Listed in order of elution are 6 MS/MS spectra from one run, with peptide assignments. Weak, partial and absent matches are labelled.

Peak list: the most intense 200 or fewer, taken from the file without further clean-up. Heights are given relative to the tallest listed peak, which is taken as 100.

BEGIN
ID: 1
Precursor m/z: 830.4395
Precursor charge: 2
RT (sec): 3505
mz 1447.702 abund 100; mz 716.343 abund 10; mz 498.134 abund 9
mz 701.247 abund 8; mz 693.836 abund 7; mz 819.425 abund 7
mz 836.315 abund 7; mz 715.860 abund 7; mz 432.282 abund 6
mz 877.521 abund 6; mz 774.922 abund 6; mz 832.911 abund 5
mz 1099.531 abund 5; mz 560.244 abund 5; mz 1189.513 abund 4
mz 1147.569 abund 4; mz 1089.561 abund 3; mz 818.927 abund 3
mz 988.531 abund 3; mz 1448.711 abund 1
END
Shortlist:
- VLPM(+15.99)NTGAEAVETALK, probable, 90%
Mods: oxidation on M4; Formula: C71H122N18O25S; Stretches of unproven order: V1-L2, P3-N5, G7-V11, T13-K16
Peak labels: y4 432.282, y10 988.531, y11 1089.561, y14 1447.702, b11 1099.531, y14+i 1448.711

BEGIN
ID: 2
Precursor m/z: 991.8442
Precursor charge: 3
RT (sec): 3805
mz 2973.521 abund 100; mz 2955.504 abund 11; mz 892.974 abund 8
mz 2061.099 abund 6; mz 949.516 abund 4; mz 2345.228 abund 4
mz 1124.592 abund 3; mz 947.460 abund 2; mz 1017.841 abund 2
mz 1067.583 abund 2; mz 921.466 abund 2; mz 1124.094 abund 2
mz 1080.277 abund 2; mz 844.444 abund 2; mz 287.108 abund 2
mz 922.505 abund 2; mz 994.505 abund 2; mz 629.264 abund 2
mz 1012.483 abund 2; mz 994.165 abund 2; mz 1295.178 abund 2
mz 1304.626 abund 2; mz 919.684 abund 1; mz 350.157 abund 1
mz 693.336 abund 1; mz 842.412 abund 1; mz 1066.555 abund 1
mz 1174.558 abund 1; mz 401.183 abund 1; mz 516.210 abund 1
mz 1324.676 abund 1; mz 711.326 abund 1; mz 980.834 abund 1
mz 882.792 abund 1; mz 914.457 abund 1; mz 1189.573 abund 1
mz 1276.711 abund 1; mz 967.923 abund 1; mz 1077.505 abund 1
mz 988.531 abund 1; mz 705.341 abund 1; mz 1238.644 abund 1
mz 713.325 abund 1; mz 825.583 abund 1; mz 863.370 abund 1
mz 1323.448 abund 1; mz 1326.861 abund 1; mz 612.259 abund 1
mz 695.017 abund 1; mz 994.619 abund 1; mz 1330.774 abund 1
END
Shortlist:
- LTNGNEVNAYIPGEGHNLQEHSIVLVR, probable, 90%
Mods: none; Formula: C129H205N39O42; Stretches of unproven order: L1-E6, V7-N8, G13-L18, Q19-R27
Peak labels: y15(2+) 844.444, y16(2+) 892.974, y17(2+) 949.516, y18 2061.099, y19(2+) 1066.555, y21 2345.228, b8 842.412, b11 1189.573, b18(2+) 947.460, b6-NH3 612.259, b7-NH3 711.326, precursor 2973.521

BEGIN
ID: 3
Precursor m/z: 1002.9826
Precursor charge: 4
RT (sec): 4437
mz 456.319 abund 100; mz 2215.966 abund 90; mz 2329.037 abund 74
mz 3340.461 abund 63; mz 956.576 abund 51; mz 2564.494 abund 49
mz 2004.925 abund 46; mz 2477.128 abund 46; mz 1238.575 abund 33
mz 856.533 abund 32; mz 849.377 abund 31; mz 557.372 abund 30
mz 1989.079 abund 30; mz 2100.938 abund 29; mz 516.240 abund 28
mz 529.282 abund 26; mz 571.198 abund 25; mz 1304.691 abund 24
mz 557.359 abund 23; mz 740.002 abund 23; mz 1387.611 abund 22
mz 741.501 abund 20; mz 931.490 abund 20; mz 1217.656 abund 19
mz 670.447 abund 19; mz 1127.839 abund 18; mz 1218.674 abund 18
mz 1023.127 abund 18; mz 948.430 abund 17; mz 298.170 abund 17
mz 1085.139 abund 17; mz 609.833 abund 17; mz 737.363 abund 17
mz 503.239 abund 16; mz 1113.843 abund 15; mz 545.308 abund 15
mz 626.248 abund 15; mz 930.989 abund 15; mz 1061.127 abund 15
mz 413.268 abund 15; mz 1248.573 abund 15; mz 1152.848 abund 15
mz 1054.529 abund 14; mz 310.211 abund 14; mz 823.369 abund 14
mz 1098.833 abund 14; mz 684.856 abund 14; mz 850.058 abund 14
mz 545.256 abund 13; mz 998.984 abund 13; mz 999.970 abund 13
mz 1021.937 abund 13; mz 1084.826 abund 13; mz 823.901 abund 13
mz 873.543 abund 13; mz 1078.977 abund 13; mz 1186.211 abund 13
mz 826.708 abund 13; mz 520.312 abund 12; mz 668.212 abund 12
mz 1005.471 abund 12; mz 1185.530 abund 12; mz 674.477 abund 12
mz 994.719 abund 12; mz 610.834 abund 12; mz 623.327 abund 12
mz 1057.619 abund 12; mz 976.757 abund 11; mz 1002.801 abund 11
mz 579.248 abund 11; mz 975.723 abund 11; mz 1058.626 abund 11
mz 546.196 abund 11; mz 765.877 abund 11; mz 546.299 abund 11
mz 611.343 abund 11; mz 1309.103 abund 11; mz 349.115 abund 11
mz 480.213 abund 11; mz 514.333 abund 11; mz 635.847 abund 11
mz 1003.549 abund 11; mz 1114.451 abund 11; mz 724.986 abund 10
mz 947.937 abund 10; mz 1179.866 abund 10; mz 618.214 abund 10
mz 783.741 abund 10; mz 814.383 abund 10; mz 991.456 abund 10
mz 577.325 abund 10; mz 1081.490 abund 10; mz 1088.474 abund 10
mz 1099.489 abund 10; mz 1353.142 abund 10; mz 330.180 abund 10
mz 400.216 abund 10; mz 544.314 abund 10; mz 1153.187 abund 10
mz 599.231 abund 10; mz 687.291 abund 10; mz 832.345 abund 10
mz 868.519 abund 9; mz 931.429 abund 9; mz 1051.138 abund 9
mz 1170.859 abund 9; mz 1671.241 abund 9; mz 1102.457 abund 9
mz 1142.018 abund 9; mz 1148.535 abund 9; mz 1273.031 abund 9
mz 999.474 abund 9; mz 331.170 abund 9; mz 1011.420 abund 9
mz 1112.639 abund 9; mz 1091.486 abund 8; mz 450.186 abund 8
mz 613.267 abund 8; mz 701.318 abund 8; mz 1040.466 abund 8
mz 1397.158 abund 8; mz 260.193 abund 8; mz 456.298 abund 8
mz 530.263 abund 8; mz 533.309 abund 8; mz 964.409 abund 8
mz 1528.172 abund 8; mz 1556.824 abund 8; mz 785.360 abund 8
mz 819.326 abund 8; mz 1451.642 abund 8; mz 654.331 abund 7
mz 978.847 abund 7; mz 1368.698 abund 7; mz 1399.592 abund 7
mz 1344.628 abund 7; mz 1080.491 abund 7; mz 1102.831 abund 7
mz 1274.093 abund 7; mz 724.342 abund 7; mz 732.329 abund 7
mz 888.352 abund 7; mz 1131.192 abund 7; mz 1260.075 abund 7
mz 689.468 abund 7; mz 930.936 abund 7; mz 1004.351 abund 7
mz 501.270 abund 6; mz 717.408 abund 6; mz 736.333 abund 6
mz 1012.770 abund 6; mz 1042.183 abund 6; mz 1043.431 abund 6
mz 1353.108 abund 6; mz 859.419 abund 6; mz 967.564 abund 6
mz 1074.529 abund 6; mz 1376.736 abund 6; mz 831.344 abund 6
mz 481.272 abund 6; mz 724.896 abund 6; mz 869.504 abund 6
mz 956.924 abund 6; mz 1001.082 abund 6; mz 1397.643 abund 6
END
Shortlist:
- GVPNIVHGVNHNEYDPDENDIFSAASC(+57.02)TTNAITPVLK, probable, 90%
Mods: carbamidomethylation on C27; Formula: C173H266N48O60S; Stretches of unproven order: G1-I5, V6-H7, G8-Y14, D15-N19, S23-A25, T29-N30, P34-V35, L36-K37
Peak labels: y2 260.193, y4 456.319, y5 557.372, y6 670.447, y7 741.501, y9 956.576, y10 1057.619, y11 1217.656, y12 1304.691, b5 481.272, b7 717.408, b14(2+) 765.877, b19 2100.938, b20 2215.966, b21 2329.037, b22(2+) 1238.575, b25(2+) 1353.142, b26(3+) 931.429, b31(3+) 1113.843, y10-H2O(2+) 520.312, b15-H2O(2+) 814.383, b20-H2O(2+) 1099.489, b24-NH3(2+) 1309.103, b25-NH3(2+) 1344.628, b26-H2O(2+) 1387.611, PVL internal 310.211, TNAI internal 400.216, PDEND internal 571.198, y10+i 1058.626

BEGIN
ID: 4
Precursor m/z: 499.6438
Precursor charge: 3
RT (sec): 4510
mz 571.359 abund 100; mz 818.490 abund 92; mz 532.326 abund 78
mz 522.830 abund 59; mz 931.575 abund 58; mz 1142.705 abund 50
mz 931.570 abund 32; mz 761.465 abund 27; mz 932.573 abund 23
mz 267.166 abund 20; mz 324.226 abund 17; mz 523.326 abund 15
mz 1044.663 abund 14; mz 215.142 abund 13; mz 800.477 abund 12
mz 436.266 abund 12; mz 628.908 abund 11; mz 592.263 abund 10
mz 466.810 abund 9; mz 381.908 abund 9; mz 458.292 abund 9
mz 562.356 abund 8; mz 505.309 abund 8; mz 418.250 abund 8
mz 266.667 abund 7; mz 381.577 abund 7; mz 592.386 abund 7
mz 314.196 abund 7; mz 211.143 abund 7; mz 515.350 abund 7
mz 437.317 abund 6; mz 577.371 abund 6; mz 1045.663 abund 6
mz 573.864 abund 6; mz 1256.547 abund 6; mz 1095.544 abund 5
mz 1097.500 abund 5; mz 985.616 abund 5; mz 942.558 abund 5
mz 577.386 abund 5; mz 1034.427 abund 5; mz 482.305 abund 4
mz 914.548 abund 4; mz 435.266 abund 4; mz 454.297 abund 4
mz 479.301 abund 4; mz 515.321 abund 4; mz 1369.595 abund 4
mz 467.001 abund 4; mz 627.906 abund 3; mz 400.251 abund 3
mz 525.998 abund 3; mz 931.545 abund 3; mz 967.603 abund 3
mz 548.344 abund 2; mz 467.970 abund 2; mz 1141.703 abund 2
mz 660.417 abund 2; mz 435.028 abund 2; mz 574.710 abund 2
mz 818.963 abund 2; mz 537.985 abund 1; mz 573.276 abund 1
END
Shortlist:
- EILPLLGTKPFIR, secure, 99%
Mods: none; Formula: C72H121N17O17; Stretches of unproven order: E1-I2, F11-R13
Peak labels: y3 435.266, y4 532.326, y4(2+) 266.667, y5 660.417, y6 761.465, y7 818.490, y8 931.575, y9 1044.663, y9(2+) 522.830, y10 1141.703, y10(2+) 571.359, y11(2+) 627.906, y3-NH3 418.250, y7-H2O 800.477, y8-NH3 914.548, y10-H2O(2+) 562.356, b5-H2O 548.344, a2 215.142, LP internal 211.143, ILP internal 324.226, y8+i 932.573, y9+i 1045.663

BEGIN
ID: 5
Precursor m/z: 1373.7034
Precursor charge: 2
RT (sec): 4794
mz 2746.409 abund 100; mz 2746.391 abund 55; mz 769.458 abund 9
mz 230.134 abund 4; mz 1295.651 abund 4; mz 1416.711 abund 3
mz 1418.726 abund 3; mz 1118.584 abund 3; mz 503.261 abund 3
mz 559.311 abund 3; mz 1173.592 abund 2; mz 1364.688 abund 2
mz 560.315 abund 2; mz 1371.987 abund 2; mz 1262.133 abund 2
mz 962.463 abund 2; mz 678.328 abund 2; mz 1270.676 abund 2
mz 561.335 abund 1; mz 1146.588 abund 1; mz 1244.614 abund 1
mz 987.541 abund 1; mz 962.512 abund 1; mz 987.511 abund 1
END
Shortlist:
- GVAFGADSGTVALALATGEASMPIPESVK, uncertain, 60%
Peak labels: y5 559.311, y7 769.458, y9 987.511, y12 1244.614, y14 1416.711, y27(2+) 1295.651, b6 503.261, b11 962.463, b13 1146.588, a13 1118.584, precursor-H2O(2+) 1364.688, precursor 2746.409

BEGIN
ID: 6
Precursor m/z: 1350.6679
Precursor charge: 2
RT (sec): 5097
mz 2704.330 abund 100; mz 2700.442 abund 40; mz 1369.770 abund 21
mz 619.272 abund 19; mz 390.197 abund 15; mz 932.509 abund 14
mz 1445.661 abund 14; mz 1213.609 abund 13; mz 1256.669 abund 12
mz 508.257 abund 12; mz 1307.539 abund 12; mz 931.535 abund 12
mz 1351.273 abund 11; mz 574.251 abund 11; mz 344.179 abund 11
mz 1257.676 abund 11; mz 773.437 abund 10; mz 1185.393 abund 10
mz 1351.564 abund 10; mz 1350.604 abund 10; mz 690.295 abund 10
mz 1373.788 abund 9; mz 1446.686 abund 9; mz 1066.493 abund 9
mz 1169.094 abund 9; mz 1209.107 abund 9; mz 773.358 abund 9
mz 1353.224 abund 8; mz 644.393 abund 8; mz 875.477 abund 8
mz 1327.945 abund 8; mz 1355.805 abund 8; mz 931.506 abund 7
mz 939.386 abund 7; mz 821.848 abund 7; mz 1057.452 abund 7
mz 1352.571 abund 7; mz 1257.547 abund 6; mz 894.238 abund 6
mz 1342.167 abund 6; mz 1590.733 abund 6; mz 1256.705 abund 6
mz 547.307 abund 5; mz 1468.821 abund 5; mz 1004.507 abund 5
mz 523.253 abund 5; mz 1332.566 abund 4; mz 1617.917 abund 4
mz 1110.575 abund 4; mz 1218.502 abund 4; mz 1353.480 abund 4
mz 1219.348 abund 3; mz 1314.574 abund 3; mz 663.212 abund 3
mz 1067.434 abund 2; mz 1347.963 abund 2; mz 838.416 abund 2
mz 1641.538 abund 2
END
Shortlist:
- YLSGDTDADFFVLPDIGTEIAAIEK, probable, 90%
Mods: none; Formula: C123H186N26O42; Stretches of unproven order: Y1-F11, V12-L13, P14-I16, G17-T18, I20-K25
Peak labels: y6 644.393, y7 773.437, y9 931.506, y12 1256.669, y14 1468.821, b6-H2O 619.272, b10-H2O 1067.434, y12+i 1257.676

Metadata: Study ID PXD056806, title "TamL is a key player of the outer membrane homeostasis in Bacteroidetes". The sample originates from Flavobacterium johnsoniae. Sample conditions: medium: CYE medium. Cleaved with trypsin. Spectra were acquired on timsTOF Pro.